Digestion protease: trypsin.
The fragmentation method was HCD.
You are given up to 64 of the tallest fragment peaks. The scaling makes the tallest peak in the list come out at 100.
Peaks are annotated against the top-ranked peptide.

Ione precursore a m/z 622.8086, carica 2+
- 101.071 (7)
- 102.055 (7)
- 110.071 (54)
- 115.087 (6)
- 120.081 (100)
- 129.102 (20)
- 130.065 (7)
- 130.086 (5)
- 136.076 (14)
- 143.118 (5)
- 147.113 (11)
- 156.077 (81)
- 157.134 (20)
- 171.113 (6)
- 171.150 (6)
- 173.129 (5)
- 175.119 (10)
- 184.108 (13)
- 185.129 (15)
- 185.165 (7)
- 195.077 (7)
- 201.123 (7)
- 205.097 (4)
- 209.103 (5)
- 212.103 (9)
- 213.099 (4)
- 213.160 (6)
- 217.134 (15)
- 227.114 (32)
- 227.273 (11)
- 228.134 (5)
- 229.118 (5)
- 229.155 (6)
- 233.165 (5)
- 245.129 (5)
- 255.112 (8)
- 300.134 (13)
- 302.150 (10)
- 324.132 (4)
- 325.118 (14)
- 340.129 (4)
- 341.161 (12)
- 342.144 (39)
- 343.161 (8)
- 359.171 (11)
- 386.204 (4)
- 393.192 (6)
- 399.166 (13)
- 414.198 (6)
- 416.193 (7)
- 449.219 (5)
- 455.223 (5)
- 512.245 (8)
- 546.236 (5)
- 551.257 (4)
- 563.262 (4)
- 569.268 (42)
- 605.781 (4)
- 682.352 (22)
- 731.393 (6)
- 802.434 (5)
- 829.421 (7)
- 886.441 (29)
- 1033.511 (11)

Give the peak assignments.
156.077 y1 +H, 227.114 y2 +A, 342.144 y3 +D, 455.223 y4 +I, 512.245 y5 +G, 569.268 y6 +G, 682.352 y7 +I, 829.421 y8 +F, 886.441 y9 +G, 1033.511 y10 +F, 212.103 b2 +NP, 359.171 b3 +F, 416.193 b4 +G, 563.262 b5 +F, 209.103 y2-H2O, 324.132 y3-H2O, 551.257 y6-H2O, 195.077 b2-NH3, 341.161 b3-H2O, 399.166 b4-NH3, 546.236 b5-NH3, 184.108 a2, 143.118 internal IG-CO, 171.113 internal IG, 201.123 internal ID-CO, 205.097 internal FG, 217.134 internal PF-CO, 228.134 internal IGG, 229.118 internal ID, 245.129 internal PF, 302.150 internal PFG, 343.161 internal GGID, 449.219 internal PFGF, 110.071 H immonium, 120.081 F immonium

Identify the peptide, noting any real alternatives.
NPFGFIGGIDAH
P(correct): 0.99
Other candidates: none

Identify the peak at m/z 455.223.
The m/z 455.223 peak is y4, meaning the last 4 residues (IDAH), charge 1+.

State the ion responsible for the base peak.
Peak m/z 120.081 -> F immonium: the immonium ion of phenylalanine.

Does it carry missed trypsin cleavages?
Missed sites: 0.

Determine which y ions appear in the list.
y1, y2, y3, y4, y5, y6, y7, y8, y9 and y10.